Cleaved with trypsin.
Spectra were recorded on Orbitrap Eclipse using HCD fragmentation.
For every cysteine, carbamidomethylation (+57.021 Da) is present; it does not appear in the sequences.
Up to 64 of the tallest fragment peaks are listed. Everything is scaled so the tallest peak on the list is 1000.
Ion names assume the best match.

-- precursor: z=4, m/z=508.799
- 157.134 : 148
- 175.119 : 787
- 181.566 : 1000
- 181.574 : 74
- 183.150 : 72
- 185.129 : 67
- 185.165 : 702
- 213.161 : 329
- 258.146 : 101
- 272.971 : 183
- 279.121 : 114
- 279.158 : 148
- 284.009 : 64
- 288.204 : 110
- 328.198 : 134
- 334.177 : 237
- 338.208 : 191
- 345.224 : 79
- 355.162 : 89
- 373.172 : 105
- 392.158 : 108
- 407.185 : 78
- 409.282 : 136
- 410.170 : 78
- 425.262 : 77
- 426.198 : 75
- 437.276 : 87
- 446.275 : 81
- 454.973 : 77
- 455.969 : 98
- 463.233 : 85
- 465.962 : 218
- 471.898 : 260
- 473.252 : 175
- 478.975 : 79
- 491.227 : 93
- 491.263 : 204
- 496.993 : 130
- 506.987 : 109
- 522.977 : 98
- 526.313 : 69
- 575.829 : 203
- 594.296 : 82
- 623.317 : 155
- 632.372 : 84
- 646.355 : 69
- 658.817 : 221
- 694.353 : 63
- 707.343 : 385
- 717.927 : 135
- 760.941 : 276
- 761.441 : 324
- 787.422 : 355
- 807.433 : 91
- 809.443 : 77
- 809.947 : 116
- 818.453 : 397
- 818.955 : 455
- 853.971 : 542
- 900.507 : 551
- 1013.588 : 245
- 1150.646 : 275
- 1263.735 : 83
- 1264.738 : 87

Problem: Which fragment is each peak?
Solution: 157.134 [int LA-CO], 175.119 [y1], 185.129 [int LA], 185.165 [a2], 213.161 [b2], 258.146 [int SK[Acetyl]], 288.204 [y2], 355.162 [int DSK[Acetyl]-H2O], 373.172 [int DSK[Acetyl]], 425.262 [y3], 526.313 [y4], 575.829 [y10 2+], 632.372 [y11 2+], 760.941 [y13 2+], 761.441 [y13 2+ M+1], 787.422 [y7], 809.443 [y14-H2O 2+], 809.947 [y14-NH3 2+], 818.453 [y14 2+], 818.955 [y14 2+ M+1], 853.971 [y15 2+], 900.507 [y8], 1013.588 [y9], 1150.646 [y10], 1263.735 [y11], 1264.738 [y11 M+1]

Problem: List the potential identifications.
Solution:
1) IVLADSK[Acetyl]IHILGGFTHIR (99%)

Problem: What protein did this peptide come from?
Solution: Pre-rRNA-processing protein PNO1 (PNO1, Q99216), residues 224 to 241.